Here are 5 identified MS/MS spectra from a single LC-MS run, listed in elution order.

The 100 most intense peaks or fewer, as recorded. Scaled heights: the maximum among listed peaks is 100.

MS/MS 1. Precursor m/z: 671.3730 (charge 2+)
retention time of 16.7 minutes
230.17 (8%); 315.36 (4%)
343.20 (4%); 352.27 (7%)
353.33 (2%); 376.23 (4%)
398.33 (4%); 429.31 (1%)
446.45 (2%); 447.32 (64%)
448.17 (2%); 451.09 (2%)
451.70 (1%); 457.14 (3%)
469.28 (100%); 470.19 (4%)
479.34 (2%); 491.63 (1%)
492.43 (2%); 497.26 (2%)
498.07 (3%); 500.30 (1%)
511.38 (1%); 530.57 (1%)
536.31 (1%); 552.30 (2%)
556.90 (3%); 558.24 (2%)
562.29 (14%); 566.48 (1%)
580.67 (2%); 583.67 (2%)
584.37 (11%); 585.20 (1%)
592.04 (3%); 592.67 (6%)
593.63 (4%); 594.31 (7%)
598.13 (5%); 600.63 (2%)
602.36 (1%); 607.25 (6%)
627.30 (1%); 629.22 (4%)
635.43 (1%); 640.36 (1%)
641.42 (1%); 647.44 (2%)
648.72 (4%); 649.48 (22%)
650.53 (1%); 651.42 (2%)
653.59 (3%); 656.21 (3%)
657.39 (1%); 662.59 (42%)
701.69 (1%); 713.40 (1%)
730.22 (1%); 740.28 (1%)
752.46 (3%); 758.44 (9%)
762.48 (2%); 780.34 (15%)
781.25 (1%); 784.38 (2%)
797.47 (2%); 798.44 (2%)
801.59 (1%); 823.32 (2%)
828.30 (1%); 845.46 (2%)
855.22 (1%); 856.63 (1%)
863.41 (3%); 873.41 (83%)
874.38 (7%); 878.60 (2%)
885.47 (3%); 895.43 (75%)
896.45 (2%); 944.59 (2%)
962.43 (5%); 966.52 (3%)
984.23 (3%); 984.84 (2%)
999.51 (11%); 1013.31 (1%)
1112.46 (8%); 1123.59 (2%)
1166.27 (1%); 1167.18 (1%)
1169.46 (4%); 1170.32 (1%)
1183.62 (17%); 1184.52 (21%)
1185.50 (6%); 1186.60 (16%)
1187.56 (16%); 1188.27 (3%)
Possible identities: {"(+229.16)-LNTAEDAK(+229.16) with a sodium ion in place of a proton (+21.982 Da); the site is not settled": 0.90}
Peak annotations: 895.43 is b6 | 447.32 is y2 | 662.59 is parent-H2O^2 | 780.34 is b5 | 562.29 is y3 | 999.51 is y7 | 376.23 is y1 | 343.20 is b1 | 885.47 is y6 | 966.52 is b7 | 752.46 is a5 | 896.45 is b6+i | 784.38 is y5 | 448.17 is y2+i | 762.48 is b5-H2O | 781.25 is b5+i

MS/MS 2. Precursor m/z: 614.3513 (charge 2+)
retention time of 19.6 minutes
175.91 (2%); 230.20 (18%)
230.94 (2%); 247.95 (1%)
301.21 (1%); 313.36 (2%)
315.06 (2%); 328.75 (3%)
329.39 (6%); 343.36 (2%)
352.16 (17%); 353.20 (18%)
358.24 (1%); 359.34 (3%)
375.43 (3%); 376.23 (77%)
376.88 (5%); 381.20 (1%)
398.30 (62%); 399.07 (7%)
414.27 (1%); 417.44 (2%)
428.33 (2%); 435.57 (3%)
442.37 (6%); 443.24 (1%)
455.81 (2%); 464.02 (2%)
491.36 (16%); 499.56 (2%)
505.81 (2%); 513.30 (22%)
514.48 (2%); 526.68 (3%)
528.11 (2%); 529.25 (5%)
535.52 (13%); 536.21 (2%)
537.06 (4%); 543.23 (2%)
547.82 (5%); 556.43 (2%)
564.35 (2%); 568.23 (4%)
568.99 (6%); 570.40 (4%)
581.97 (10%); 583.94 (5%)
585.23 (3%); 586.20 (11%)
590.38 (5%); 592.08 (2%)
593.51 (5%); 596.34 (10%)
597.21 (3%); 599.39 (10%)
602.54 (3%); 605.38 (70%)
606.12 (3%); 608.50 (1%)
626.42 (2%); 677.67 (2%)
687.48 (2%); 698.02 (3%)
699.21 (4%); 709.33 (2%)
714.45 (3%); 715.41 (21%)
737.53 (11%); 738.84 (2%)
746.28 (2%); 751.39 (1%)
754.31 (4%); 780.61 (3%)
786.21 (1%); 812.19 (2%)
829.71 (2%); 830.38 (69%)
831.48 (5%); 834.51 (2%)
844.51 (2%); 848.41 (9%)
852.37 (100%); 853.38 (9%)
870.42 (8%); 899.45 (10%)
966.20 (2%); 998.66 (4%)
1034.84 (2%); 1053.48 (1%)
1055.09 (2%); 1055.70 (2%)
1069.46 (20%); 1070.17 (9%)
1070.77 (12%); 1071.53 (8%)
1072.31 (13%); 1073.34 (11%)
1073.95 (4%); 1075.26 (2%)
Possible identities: {"(+229.16)-VLSGEDK(+229.16) with a sodium ion in place of a proton (+21.982 Da); the site is not settled": 0.90}
Peak annotations: 852.37 is b6 | 376.23 is y1 | 605.38 is parent-H2O^2 | 513.30 is y2 | 715.41 is b5 | 586.20 is b4 | 899.45 is y6 | 853.38 is b6+i | 442.37 is b2 | 529.25 is b3 | 514.48 is y2+i | 443.24 is b2+i

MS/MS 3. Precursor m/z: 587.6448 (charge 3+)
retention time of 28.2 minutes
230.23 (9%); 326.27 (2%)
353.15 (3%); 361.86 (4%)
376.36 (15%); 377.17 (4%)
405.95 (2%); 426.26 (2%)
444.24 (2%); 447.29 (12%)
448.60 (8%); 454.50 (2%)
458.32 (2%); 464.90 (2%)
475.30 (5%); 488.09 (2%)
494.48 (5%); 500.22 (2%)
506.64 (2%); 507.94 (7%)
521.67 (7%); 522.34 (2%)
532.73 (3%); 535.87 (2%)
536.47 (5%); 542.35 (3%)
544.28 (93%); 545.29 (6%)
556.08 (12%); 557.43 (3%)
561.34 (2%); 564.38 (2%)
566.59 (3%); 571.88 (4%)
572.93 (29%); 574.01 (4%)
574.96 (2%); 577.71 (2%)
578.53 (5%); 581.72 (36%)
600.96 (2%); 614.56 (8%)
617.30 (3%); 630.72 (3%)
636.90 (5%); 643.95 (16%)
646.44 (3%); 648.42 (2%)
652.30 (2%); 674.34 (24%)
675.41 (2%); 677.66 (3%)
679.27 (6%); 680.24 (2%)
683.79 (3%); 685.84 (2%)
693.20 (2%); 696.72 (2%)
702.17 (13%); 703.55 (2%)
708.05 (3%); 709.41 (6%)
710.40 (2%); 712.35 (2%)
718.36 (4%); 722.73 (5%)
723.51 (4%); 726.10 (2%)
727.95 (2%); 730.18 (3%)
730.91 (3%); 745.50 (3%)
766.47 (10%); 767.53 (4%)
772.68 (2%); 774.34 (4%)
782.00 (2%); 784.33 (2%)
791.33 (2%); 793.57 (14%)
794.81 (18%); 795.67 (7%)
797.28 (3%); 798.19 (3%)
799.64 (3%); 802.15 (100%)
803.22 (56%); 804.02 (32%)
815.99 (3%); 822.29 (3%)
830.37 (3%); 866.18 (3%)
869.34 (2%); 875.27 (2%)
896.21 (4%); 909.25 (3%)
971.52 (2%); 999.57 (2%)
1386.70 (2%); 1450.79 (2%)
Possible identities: {"(+229.16)-SGNGEVTFENVK(+229.16) and a sodium ion in place of a proton (+21.982 Da), position not fixed by the fragments": 0.90}
Peak annotations: 544.28 is y7^2 | 581.72 is parent-H2O^3 | 674.34 is b5 | 643.95 is b10^2 | 376.36 is y1 | 475.30 is y2 | 377.17 is y1+i | 458.32 is y2-NH3 | 675.41 is b5+i

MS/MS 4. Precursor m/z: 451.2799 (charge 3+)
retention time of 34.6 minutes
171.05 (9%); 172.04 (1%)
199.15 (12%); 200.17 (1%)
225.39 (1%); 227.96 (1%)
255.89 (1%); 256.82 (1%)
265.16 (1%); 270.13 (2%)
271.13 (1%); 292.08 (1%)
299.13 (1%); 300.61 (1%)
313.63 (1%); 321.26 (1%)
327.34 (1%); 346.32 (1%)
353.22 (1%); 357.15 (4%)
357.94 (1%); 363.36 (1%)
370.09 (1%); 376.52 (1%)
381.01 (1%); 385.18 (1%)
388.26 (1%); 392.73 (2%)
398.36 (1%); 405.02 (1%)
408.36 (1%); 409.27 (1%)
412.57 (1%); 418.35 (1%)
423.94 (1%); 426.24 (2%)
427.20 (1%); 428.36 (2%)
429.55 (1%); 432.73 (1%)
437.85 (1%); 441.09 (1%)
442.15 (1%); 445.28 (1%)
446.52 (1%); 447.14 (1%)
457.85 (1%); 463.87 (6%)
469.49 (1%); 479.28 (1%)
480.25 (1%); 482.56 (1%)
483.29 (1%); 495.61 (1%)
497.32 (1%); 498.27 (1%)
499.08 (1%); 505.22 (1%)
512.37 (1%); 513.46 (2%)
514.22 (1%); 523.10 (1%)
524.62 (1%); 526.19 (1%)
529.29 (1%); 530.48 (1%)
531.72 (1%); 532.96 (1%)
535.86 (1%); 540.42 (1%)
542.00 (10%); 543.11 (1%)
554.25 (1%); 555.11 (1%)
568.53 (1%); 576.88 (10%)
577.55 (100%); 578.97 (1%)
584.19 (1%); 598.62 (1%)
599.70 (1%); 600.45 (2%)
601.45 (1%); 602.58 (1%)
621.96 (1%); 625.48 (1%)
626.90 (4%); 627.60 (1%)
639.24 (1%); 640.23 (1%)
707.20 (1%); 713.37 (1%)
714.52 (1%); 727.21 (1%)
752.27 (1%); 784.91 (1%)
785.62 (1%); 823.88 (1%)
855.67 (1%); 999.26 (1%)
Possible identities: {"VVAGVATALGHK(+229.16)": 0.99}
Backbone bonds with an ion: 5 of 11; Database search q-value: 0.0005
Peak annotations: 577.55 is y10^2 | 199.15 is b2 | 542.00 is y9^2 | 171.05 is a2 | 463.87 is y7^2 | 626.90 is y11^2 | 428.36 is y6^2

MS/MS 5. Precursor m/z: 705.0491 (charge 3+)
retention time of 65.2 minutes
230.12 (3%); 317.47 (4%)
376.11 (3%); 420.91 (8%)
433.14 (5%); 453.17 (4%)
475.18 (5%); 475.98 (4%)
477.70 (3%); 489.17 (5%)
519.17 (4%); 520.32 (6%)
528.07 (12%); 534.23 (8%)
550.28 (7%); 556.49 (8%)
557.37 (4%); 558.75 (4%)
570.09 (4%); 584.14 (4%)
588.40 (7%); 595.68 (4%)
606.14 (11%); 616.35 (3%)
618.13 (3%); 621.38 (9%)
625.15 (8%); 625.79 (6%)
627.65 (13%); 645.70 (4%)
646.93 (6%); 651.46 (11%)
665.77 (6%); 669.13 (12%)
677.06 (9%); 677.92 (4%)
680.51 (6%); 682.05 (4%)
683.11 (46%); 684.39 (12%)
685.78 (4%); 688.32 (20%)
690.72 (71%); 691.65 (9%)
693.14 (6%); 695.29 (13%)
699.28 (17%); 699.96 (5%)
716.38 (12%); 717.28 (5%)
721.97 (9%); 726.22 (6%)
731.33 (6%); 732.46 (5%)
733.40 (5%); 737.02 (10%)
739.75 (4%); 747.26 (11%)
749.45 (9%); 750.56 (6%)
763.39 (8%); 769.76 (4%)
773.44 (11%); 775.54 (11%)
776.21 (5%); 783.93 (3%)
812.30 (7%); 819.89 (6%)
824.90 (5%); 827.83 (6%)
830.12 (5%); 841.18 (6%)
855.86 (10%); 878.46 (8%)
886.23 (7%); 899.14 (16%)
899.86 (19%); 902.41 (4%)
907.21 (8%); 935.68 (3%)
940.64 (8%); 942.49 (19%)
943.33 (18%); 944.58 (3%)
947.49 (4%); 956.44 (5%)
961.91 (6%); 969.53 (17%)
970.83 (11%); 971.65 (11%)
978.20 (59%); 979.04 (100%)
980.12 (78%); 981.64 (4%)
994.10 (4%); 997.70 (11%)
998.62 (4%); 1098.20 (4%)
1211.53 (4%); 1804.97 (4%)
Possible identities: {"(+229.16)-SSALQWLTPEQTSGK(+229.16) and a sodium ion in place of a proton (+21.982 Da), position not fixed by the fragments": 0.90}
Peak annotations: 690.72 is y10-H2O^2 or y10-NH3^2 | 683.11 is b10^2 | 688.32 is a5 | 899.14 is y14^2 | 716.38 is b5 | 997.70 is y7 or b7-H2O | 747.26 is b11^2 | 606.14 is y9^2 | 855.86 is y13^2 | 621.38 is y4 | 749.45 is y5 | 763.39 is y11^2 | 588.40 is b4 | 731.33 is y5-H2O | 520.32 is y3 | 819.89 is y12^2 | 717.28 is b5+i | 475.18 is b3 | 1211.53 is y9 | 902.41 is b6

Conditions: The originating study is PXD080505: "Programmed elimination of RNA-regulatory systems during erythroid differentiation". Species in the dataset: Homo sapiens and Mus musculus. The study asks how the CTLH (GID) ubiquitin ligase complex, directed by YPEL5, eliminates RNA-regulatory proteins during late erythropoiesis. These runs are the 12 basic reversed-phase fractions of one TMT-multiplexed proteomics experiment on sorted blood reticulocytes, apparently comparing mice deficient in UBE2H or MAEA (CTLH pathway components) with controls. Recorded for this sample: material: sorted blood reticulocytes; method: TMT multiplexed, SPS-MS3 with FAIMS; fraction: BPRP fraction 01. The protease here was trypsin. Method used for fragmentation: CID. Fragment masses are of low resolution, good to about 0.5 m/z.